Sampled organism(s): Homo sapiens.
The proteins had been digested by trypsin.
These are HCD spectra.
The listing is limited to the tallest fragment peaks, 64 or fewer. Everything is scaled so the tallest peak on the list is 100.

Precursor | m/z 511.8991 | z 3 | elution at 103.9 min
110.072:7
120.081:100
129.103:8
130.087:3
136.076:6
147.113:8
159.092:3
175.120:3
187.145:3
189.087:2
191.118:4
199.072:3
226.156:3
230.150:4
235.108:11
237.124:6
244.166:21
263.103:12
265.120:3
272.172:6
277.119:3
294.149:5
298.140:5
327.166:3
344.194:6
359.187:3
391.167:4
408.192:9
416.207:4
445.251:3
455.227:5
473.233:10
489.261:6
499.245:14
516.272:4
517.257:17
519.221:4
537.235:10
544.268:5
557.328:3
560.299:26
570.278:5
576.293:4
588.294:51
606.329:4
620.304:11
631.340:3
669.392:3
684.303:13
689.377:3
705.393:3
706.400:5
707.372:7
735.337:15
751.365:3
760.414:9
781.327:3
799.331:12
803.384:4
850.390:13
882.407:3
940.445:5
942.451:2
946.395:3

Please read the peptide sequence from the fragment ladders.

The neutral mass calculated from the precursor m/z 511.8991 and charge 3+ is 1532.675 Da.

We read the y series from the C-terminus, starting from water plus a proton (19.018):
y1 147.113: +128.095 = K
y2 294.149: +147.036 = M(+15.99)
y3 408.192: +114.043 = N
y4 537.235: +129.043 = E
y5 684.303: +147.068 = F
y6 799.331: +115.028 = D
y7 946.395: +147.064 = F
Subtract the last y ion from the whole peptide (MH+): 587.29 = a gap of unknown composition

b-ion ladder, read starting at the N-terminus, from a single proton (1.007):
b 359.187: +358.180 = a gap of unknown composition
b 416.207: +57.020 = G
b 517.257: +101.050 = T
b 588.294: +71.037 = A
b 850.390: +262.096 = a mass that would fit D + F, or M + M

Result: {358.180}GTAFDFENM[+15.9949]K, incomplete where a mass is shown.

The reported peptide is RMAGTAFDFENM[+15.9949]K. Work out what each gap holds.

RMA weighs 358.179, for the gap of 358.180.
Total: 1532.675 Da calculated, 1532.675 Da from the precursor.

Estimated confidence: 99%
Identified fragments: 120.081: imm(F), 129.103: y1-H2O, 130.087: y1-NH3, 147.113: y1, 230.150: y2-CH4SO, 235.108: internal FD-CO, 263.103: internal FD, 277.119: y2-NH3, 294.149: y2, 344.194: y3-CH4SO, 359.187: b3, 391.167: y3-NH3, 408.192: y3, 416.207: b4, 489.261: a5, 499.245: b5-H2O, 517.257: b5, 519.221: y4-H2O, 537.235: y4, 560.299: a6, 570.278: b6-H2O, 588.294: b6, 620.304: y5-CH4SO, 684.303: y5, 735.337: y6-CH4SO, 781.327: y6-H2O, 799.331: y6, 850.390: b8, 882.407: y7-CH4SO, 946.395: y7